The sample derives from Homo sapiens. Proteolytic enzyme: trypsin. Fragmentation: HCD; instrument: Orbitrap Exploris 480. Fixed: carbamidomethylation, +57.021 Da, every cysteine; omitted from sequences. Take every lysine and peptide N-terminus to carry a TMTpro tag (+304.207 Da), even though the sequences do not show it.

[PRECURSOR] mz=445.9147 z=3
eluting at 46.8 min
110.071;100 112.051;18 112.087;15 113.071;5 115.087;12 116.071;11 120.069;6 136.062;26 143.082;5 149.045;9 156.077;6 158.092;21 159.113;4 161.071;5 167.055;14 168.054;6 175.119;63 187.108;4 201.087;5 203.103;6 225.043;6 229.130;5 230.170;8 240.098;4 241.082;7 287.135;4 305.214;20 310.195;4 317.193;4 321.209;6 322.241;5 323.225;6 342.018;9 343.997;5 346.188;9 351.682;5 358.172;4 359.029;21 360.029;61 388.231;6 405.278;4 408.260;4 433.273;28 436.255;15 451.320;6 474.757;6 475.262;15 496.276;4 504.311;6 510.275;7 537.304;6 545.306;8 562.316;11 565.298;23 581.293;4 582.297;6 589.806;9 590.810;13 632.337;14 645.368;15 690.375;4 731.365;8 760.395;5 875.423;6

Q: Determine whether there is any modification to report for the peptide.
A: Negative.

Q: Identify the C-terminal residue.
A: R (arginine).

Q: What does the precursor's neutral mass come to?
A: 1334.722 Da, where the mass equals 3 times (m/z − 1.00728).

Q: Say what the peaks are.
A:
175.119	y1
158.092	y1-17
305.214	whole tag
475.262	y5
112.087	immonium R-17
645.368	y7
346.188	b3^2
731.365	b4-17
510.275	b7^2
875.423	y9
388.231	y4
474.757	b6^2
229.130	y2-17
760.395	y8
317.193	y3

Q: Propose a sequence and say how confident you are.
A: RDDGLSAAAR
Assignment confidence: near certain

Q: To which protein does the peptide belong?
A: Small EDRK-rich factor 2 (SERF2, P84101), residues 27 to 36.